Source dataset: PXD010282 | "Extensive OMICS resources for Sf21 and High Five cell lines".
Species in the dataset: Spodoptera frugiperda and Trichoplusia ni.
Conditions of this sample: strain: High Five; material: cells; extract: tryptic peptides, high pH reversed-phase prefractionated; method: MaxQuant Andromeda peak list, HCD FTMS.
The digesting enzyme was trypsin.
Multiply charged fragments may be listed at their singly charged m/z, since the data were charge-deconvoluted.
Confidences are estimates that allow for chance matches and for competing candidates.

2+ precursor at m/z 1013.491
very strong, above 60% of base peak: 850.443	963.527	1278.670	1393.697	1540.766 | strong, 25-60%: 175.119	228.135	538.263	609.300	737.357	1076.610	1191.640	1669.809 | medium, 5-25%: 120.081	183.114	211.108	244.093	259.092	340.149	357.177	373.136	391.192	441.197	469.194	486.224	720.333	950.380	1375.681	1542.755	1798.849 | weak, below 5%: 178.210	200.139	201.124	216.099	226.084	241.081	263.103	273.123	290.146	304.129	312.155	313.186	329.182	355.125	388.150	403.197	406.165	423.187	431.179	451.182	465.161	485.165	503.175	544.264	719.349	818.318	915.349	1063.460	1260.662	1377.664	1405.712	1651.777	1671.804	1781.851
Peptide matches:
* LNEEFDSDLLLQAFTDR	high
PTMs: none
Protein: Large ribosomal subunit protein mL44 (LOC113503182, A0A7E5WL14)
Location: 71-87
Species: Trichoplusia ni
Order not shown by the fragments: L1-N2
Marked peaks:
1393.70 y12
1540.77 y13
850.44 y7
1278.67 y11
963.53 y8
1076.61 y9
737.36 y6
609.30 y5
1191.64 y10
228.14 b2
1669.81 y14
175.12 y1
538.26 y4
357.18 b3
373.14 internal NEE
391.19 y3
244.09 internal NE
720.33 y6-NH3
1375.68 y12-H2O
211.11 b2-NH3
340.15 b3-NH3
486.22 b4
259.09 internal EE
1798.85 y15
120.08 F immonium
950.38 b8
469.19 b4-NH3
200.14 a2
290.15 y2
431.18 internal DSDL
719.35 y6-H2O
263.10 internal FD
1063.46 b9
465.16 internal FDSD
355.13 internal NEE-H2O
241.08 internal EE-H2O
226.08 internal NE-H2O
1260.66 y11-H2O
818.32 b7-NH3
329.18 a3
216.10 internal NE-CO
313.19 internal LQA
273.12 y2-NH3